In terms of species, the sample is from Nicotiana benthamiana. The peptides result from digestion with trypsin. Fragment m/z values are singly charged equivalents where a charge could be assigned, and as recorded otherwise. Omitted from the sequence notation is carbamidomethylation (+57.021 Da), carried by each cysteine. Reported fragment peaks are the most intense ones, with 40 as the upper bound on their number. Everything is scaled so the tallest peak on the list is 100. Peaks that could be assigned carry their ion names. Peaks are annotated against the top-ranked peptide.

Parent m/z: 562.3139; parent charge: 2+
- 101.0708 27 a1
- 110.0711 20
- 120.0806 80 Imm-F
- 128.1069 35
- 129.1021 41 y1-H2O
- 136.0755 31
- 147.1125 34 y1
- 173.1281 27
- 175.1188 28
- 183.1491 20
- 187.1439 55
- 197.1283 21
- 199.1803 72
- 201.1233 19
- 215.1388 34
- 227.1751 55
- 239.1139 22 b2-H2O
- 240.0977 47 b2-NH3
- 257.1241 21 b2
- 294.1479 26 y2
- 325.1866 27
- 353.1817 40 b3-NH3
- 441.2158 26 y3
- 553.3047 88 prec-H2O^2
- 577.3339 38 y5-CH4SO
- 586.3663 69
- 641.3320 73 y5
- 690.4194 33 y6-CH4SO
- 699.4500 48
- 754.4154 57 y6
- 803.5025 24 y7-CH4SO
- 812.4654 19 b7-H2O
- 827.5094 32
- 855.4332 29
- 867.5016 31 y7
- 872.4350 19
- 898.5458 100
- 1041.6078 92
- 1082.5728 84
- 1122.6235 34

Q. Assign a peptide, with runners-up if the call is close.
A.
1. QQILSLFM[+15.9949]K (confidence 99%)

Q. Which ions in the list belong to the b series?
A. b2.

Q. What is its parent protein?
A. RNA cytidine acetyltransferase (LOC104233151, A0A1U7XCW2, Nicotiana sylvestris), residues 893 to 901; number of other genes with the same peptide: 4.

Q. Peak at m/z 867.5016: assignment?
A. At m/z 867.5016 the ion is y7, which denotes the last 7 residues (ILSLFMK), charge 1+.